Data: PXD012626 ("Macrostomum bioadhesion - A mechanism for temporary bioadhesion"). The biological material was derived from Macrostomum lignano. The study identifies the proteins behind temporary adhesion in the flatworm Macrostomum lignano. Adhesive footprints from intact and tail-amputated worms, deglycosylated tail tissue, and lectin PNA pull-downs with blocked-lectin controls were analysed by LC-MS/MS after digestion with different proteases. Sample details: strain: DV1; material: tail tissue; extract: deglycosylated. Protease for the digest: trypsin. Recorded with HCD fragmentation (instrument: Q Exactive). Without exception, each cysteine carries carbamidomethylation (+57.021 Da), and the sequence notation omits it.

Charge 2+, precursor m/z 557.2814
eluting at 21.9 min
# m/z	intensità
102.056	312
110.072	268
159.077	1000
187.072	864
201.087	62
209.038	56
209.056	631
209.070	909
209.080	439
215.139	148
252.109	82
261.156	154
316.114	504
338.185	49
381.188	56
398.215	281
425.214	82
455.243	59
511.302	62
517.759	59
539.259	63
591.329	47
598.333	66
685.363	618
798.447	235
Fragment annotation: y2 +NK 261.156, y3 +H 398.215, y4 +L 511.302, y5 +S 598.333, y6 +S 685.363, y7 +L 798.447, b2 +DA 187.072, b3 +E 316.114, y3-NH3 381.188, y8-H2O++ 455.243, a2 159.077, internal AE 201.087, internal HN 252.109, internal SLH 338.185, internal SSLH 425.214, imm E 102.056, imm H 110.072
Best match: DAELSSLHNK [99%]
Theoretical neutral mass: 1112.5462 Da; Backbone bonds with an ion: 7 of 9; Precursor neutral mass: 1112.548 Da; Stretches of unproven order: D1-A2, N9-K10